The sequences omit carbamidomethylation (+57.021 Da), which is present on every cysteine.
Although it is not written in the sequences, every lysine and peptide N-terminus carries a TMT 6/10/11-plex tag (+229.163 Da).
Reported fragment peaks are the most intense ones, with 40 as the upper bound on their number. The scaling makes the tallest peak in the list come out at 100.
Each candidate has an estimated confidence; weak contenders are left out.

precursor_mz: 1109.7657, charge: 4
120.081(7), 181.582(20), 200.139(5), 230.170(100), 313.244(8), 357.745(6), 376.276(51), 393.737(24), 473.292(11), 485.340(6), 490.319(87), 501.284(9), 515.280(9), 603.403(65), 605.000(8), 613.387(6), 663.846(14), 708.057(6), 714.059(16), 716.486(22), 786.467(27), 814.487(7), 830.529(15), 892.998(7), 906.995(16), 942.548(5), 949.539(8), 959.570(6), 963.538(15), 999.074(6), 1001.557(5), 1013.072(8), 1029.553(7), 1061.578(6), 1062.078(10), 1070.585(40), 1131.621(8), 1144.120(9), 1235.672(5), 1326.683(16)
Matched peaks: 376.276 -> y1; 490.319 -> y2; 603.403 -> y3; 716.486 -> y4; 830.529 -> y5; 959.570 -> y6; 1131.621 -> y8; 485.340 -> b2; 786.467 -> b5; 393.737 -> b5++; 1029.553 -> b7; 515.280 -> b7++; 473.292 -> y2-NH3; 942.548 -> y6-NH3; 1326.683 -> b10-H3PO4; 663.846 -> b10-H3PO4++; 906.995 -> b12-H3PO4++; 963.538 -> b13-H3PO4++; 1013.072 -> b14-H3PO4++; 1070.585 -> b15-H3PO4++; 1144.120 -> b16-H3PO4++; 1001.557 -> a7; 120.081 -> imm(F); 230.170 -> intact tag
Matches:
1. VRVSDNELS(+79.97)DKELVDFLS(+79.97)EDS(+79.97)DNGDENLLNK (95%)
PTMs: phosphorylation on S9, phosphorylation on S18 and phosphorylation on S21 | Theoretical neutral mass: 4435.0367 Da | Cleavages seen: 10 of 30 | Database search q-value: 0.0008 | Organism: Plasmodium falciparum | Measured neutral mass: 4435.034 Da | Order not shown by the fragments: V1-R2, V3-D5, N6-E7, L8-N23, G24-D25

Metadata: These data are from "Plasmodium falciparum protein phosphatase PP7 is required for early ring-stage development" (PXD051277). Organism: Plasmodium falciparum 3D7. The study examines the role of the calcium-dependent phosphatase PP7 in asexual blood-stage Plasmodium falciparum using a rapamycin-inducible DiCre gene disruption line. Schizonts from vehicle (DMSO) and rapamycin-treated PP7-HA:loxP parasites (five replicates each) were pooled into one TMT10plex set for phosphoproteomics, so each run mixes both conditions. Conditions of this sample: strain: 3D7 DiCre PP7-HA:loxP; material: schizonts (saponin-lysed parasite pellet); medium: RPMI 1640 with Albumax II in human erythrocytes; extract: SMOAC phosphopeptide enrichment, basic reversed-phase fractionation; tmt channels: vehicle (DMSO) vs rapamycin-induced PP7 disruption, 5 each; fraction: fraction 4. The enzyme used for digestion was trypsin. Instrument: Orbitrap Eclipse, HCD.